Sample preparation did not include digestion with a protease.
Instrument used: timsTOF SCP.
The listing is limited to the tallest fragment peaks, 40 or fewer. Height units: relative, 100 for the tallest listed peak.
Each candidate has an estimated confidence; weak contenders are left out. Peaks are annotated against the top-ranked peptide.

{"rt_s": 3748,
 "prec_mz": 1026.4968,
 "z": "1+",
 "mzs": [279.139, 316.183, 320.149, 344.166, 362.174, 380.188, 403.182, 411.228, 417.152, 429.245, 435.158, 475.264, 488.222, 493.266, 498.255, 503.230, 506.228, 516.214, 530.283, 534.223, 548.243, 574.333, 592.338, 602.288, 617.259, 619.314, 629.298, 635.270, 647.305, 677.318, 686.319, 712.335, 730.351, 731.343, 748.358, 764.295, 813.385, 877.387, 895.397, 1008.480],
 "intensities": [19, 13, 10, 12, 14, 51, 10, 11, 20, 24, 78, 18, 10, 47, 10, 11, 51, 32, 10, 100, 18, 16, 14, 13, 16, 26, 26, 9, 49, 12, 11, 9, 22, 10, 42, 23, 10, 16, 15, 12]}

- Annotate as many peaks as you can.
  279.139 = y2+; 316.183 = y3-CH4SO+; 362.174 = y3-H2O+; 380.188 = y3+; 417.152 = b4-H2O+; 435.158 = b4+; 475.264 = y4-H2O+; 493.266 = y4+; 506.228 = a5+; 516.214 = b5-H2O+; 534.223 = b5+; 574.333 = y5-H2O+; 592.338 = y5+; 619.314 = a6+; 629.298 = b6-H2O+; 647.305 = b6+; 730.351 = b7-H2O+; 731.343 = b7-H2O+ isotope; 748.358 = b7+; 877.387 = b8-H2O+; 895.397 = b8+; 1008.480 = precursor-H2O+

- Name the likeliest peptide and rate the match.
  SMTDVLTM(+15.99)L 99%

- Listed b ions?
  b4, b5, b6, b7 and b8.